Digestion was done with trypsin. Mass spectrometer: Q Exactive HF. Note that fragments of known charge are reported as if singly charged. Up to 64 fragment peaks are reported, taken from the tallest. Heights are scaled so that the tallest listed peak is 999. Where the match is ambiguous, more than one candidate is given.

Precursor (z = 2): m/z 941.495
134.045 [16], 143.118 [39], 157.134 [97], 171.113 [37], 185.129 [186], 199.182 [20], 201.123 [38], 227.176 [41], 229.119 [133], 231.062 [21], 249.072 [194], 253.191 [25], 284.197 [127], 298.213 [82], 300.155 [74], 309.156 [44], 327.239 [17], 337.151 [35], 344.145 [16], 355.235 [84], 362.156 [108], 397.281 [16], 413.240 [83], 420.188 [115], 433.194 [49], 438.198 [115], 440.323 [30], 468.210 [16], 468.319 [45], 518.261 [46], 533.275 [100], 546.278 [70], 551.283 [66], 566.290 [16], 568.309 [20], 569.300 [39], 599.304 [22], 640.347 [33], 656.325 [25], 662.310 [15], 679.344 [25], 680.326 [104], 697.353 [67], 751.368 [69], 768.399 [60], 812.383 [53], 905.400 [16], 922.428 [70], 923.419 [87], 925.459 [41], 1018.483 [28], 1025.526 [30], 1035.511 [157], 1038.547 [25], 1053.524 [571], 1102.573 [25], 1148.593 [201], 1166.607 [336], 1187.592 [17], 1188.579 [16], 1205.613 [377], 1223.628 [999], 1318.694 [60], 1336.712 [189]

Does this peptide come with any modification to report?
No, nothing to report.

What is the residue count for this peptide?
Residues: 19.

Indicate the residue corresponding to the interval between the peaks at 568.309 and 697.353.
The residue mass of glutamate (E) is 129.043, which matches the gap of 129.044.

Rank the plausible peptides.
{"QPGATLEAGDILGILALDD": "almost certain, 99%"}

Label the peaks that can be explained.
y1 = 134.045 | LG-CO internal = 143.118 | LA-CO internal = 157.134 | LG internal = 171.113 | LA internal = 185.129 | IL-CO internal = 199.182 | DI-CO internal = 201.123 | IL internal = 227.176 | DI internal = 229.119 | y2-H2O = 231.062 | y2 = 249.072 | ILG internal = 284.197 | ILA internal = 298.213 | ALD internal = 300.155 | b4-NH3 = 337.151 | y3-H2O = 344.145 | GILA internal = 355.235 | y3 = 362.156 | ILGI internal = 397.281 | LALD internal = 413.240 | y4 = 433.194 | b5-NH3 = 438.198 | y5 = 546.278 | b6-NH3 = 551.283 | b6 = 568.309 | b7-H2O = 679.344 | b7-NH3 = 680.326 | b7 = 697.353 | b8-NH3 = 751.368 | b10-H2O = 922.428 | b10-NH3 = 923.419 | a11 = 1025.526 | b11-H2O = 1035.511 | b11 = 1053.524 | b12-H2O = 1148.593 | b12 = 1166.607 | b13-H2O = 1205.613 | b13 = 1223.628 | b14-H2O = 1318.694 | b14 = 1336.712

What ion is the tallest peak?
m/z 1223.628 = b13; the first 13 residues (QPGATLEAGDILG), charge 1+.

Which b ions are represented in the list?
b6, b7, b11, b12, b13 and b14.